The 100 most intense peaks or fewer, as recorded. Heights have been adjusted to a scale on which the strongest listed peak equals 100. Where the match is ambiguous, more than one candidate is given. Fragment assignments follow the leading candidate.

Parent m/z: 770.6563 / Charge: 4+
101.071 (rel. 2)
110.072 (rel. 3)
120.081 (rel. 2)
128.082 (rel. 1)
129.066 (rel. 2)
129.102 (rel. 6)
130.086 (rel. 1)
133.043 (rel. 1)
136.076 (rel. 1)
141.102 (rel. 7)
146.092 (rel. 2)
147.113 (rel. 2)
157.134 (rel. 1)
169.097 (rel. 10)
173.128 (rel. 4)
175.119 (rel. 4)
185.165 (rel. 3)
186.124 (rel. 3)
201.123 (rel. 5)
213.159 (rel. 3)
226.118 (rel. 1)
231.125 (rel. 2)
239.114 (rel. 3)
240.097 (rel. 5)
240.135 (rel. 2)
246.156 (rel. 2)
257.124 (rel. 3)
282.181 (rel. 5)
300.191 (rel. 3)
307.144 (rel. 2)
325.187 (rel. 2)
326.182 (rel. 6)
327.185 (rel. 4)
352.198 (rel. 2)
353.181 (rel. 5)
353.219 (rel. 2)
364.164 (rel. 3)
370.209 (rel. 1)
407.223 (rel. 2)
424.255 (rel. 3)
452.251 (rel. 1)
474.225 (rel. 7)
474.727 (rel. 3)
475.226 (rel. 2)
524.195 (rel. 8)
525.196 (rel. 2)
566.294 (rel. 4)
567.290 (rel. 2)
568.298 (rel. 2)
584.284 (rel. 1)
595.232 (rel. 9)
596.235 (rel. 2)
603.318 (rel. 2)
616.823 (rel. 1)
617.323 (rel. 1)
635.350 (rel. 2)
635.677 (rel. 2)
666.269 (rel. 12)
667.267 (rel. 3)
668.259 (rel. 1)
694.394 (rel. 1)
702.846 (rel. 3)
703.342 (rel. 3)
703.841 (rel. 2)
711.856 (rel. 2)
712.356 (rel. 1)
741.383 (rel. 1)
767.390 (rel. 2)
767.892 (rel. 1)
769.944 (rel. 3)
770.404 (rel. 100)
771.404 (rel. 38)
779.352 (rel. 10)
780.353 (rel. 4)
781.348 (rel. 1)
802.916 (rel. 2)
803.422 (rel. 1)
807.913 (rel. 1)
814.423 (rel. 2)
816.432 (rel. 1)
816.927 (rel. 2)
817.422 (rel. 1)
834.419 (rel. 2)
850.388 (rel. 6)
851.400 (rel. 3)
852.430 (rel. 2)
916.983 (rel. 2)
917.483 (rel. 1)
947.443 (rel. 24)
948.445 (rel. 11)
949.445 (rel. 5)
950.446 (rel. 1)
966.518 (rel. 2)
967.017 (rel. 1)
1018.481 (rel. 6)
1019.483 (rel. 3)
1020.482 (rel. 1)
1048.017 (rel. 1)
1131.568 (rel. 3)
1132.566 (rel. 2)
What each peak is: 947.443 y9+; 666.269 y6+; 948.445 y9+ M+1; 169.097 int. AP; 779.352 y7+; 595.232 y5+; 524.195 y4+; 141.102 int. AP-CO; 474.225 y9++; 850.388 y8+; 129.102 y1-H2O+; 1018.481 y10+; 353.181 b3-NH3+; 949.445 y9+ M+2; 282.181 int. LAP; 240.097 b2-NH3+; 201.123 int. SL; 173.128 int. SL-CO; 780.353 y7+ M+1; 364.164 y3+; 703.342 b14-NH3++; 667.267 y6+ M+1; 1131.568 y11+; 239.114 b2-H2O+; 474.727 y9++ M+1; 185.165 int. LV-CO; 257.124 b2+; 424.255 int. PALAA; 300.191 int. VSL; 1019.483 y10+ M+1; 213.159 int. LV; 110.072 imm H; 702.846 b14-H2O++; 711.856 b14++; 767.390 b15-NH3++; 101.071 a1+; 596.235 y5+ M+1; 703.841 b14-NH3++ M+1; 307.144 y2+; 353.219 int. LAPA; 1132.566 y11+ M+1; 966.518 b19-NH3++; 352.198 b3-H2O+; 816.927 b16-NH3++; 525.196 y4+ M+1; 147.113 y1+; 916.983 b18-NH3++; 475.226 y9++ M+2; 240.135 int. APA; 1020.482 y10+ M+2; 712.356 b14++ M+1; 950.446 y9+ M+3; 967.017 b19-NH3++ M+1; 617.323 b18+++; 917.483 b18-NH3++ M+1; 584.284 int. PALAAC[+57.0215]; 816.432 b16-H2O++; 370.209 b3+; 767.892 b15-NH3++ M+1; 130.086 y1-NH3+; 133.043 imm C(cam); 694.394 b6-H2O+; 452.251 b4-NH3+; 817.422 b16-NH3++ M+1; 616.823 b12-H2O++
Possible sequences:
* QQLVDKHSTGGVGDKVSLVLAPALAAC[+57.0215]GC[+57.0215]K [99%]
Modified residues: carbamidomethylation on C27 and carbamidomethylation on C29
Precursor error: +0.2 ppm
Matched intensity: 54%
Protein match: Thymidine phosphorylase (TYMP, P19971)
Residues: 110-139
Species: Homo sapiens
Residues the ladder does not order: V4-D14, K15-L18

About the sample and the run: organism=Homo sapiens. Enzymatic digestion was performed using trypsin. Fragmentation used: HCD.